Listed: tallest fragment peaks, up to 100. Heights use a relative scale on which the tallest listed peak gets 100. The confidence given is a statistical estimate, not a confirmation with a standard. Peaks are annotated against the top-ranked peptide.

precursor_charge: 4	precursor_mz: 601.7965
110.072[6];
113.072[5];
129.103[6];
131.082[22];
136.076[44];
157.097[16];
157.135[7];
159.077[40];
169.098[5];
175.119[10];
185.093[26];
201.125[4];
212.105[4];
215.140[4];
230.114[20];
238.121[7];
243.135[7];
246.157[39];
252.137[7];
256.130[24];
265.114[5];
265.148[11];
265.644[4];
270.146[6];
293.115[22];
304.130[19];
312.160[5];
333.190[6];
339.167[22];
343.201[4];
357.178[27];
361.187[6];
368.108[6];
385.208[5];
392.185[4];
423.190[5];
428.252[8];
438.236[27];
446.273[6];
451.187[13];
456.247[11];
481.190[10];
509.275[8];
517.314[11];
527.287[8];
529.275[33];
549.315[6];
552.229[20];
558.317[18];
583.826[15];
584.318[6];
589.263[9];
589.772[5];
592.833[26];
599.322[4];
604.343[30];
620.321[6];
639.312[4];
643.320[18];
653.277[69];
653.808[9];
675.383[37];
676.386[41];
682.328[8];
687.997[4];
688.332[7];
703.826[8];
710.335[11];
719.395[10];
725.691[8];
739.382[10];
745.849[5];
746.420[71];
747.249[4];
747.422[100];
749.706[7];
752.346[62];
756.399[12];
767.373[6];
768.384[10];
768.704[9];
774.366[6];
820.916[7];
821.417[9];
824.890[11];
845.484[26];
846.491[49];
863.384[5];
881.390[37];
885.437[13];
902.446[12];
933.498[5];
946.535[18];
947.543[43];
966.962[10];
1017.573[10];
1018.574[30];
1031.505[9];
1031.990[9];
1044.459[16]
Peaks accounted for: {"175.119": "y1", "246.157": "y2", "361.187": "y3", "529.275": "y5", "643.320": "y6", "756.399": "y7", "885.437": "y8", "739.382": "y13^2", "820.916": "y14^2", "902.446": "y15^2", "966.962": "y16^2", "1031.505": "y17^2", "687.997": "y17^3", "725.691": "y18^3", "768.384": "y20^3", "159.077": "b2", "230.114": "b3", "343.201": "b4", "703.826": "b12^2", "824.890": "b14^2", "212.105": "b3-H2O", "131.082": "a2", "339.167": "int. EIN-H2O", "357.178": "int. EIN", "110.072": "H immonium", "136.076": "Y immonium", "688.332": "y17^3 M+1", "821.417": "y14^2 M+1"}
Proposed peptides:
- TGALEEYYGREHLEINPADAR (prob. 99%)
Modified residues: none | Chemical formula: C104H158N30O36 | Calculated mass: 2403.1455 Da | Mass error: +4.7 ppm | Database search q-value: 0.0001 | Protein match: Formate dehydrogenase (NADP) alpha subunit (SAMN02745219_03250, A0A1M6LVE9) | Stretches of unproven order: G9-H12, P17-A18

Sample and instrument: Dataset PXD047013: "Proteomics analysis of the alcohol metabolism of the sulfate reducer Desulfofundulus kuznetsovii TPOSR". The material is from Desulfofundulus sp. TPOSR. Conditions of this sample: strain: TPOSR (DSM 110707); genome: GCF_011393055.1; material: cells; treatment: lactate (20 mM) as electron donor; time: mid-exponential phase. The sample was digested using trypsin. Precursors were fragmented using HCD; instrument: Orbitrap Exploris 480.